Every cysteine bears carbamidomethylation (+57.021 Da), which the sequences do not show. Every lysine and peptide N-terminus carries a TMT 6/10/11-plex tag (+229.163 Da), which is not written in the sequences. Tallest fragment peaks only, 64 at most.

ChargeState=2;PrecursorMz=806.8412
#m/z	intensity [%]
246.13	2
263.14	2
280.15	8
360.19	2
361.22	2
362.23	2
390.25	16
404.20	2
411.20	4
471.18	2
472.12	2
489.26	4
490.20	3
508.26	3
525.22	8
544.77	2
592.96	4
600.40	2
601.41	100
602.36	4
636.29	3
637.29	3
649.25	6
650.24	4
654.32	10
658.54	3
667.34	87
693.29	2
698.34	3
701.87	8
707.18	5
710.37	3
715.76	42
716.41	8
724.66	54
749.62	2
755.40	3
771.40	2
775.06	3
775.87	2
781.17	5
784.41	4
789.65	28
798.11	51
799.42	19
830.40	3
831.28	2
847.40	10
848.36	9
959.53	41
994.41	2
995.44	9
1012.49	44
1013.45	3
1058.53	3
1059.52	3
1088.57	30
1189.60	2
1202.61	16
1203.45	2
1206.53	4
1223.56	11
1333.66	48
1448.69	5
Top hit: CPNPTCENMNF
Confidence: confident
Mods: only the fixed ones; Chemical formula: C63[13C]4H102N17[15N]O22S3; Theoretical neutral mass: 1611.6683 Da; Mass error: -0.3 ppm; Backbone bonds with an ion: 8 of 10; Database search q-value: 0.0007; From protein: RNA-binding protein FUS (FUS, P35637); Protein positions: 428-438; Species: Homo sapiens; Order not fixed by the main ion series: P2-N3, N10-F11
Peak assignments: 601.41 [b3]; 798.11 [precursor-H2O++]; 1333.66 [b9]; 1012.49 [y8]; 959.53 [b6]; 1088.57 [b7]; 799.42 [b5]; 390.25 [b1]; 1202.61 [b8]; 1223.56 [y10]; 654.32 [y5]; 995.44 [y8-NH3]; 280.15 [y2]; 525.22 [y4]; 411.20 [y3]; 602.36 [b3 13C]; 1206.53 [y10-NH3]; 637.29 [y5-NH3]; 698.34 [b4]; 508.26 [y4-NH3]; 1013.45 [y8 13C]; 636.29 [y5-H2O]; 362.23 [a1]; 994.41 [y8-H2O]; 1203.45 [b8 13C]; 263.14 [y2-NH3]

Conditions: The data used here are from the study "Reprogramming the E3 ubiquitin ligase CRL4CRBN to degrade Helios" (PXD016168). organism=Homo sapiens. Sample conditions: run type: fraction series; strain: Jurkat; material: cells; health: T-cell acute lymphoblastic leukemia cell line; time: 4 hours; tmt channels: vehicle (DMSO) x3, ALV1 1 µM, ALV2 1 µM; fraction: 13. The digest was prepared with trypsin. Mass spectrometer: Orbitrap Fusion Lumos. Fragmentation method: CID. Fragment masses are of low resolution, good to about 0.5 m/z.